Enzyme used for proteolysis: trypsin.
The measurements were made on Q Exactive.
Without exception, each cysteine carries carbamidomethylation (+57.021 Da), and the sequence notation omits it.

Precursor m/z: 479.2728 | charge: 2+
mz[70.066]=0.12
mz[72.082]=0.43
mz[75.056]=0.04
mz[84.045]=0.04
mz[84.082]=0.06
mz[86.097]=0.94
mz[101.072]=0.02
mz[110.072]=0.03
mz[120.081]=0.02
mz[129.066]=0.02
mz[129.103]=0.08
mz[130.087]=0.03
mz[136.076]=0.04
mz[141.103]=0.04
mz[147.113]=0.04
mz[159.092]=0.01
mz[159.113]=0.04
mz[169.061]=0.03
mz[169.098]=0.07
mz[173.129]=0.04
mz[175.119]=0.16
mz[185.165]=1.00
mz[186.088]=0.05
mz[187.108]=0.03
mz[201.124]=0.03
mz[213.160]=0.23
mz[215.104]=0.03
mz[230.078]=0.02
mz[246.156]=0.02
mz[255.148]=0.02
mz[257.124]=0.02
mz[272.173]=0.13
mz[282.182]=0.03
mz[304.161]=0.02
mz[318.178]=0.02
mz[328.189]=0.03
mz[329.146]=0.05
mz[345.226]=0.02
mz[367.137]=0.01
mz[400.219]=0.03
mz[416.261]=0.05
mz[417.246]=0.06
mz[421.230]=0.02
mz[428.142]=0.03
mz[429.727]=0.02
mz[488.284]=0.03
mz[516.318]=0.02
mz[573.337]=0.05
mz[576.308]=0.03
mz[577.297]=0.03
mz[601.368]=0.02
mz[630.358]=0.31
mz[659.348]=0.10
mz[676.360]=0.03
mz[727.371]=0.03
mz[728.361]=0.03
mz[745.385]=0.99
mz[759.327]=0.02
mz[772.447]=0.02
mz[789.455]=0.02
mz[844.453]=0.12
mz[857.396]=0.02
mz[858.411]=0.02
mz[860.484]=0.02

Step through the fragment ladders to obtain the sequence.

With m/z 479.2728 and charge 2+, the precursor has a neutral mass of 956.531 Da.

In the y series, reading runs from the C-terminus and begins at water plus a proton (19.018):
y1 175.119: +156.101 = R
y2 304.161: +129.042 = E
y3 417.246: +113.085 = L/I
y4 516.318: +99.072 = V
y5 573.337: +57.019 = G
y6 630.358: +57.021 = G
y7 745.385: +115.027 = D
y8 844.453: +99.068 = V
Final y -> MH+: 113.09 = L/I

Start at 1.007 (a proton) and follow the b series from the N-terminus:
b2 213.160: +212.153 = possibly L/I + V (order not shown)
b3 328.189: +115.029 = D

The matching peptide is LVDGGVIER; 956.529 Da is its calculated mass. Caveat: nothing in these steps tells L from I.

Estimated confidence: 0.99
Matched peaks: 185.165 (a2) | 745.385 (y7) | 86.097 (immonium L/I) | 72.082 (immonium V) | 630.358 (y6) | 213.160 (b2) | 175.119 (y1) | 844.453 (y8) | 417.246 (y3) | 573.337 (y5) | 329.146 (int(VDGG)) | 84.045 (immonium E-H2O) | 187.108 (int(VD-CO)) | 215.104 (int(VD)) | 728.361 (y7-NH3) | 328.189 (b3) | 727.371 (y7-H2O) | 400.219 (y3-NH3) | 230.078 (int(DGG)) | 304.161 (y2) | 516.318 (y4)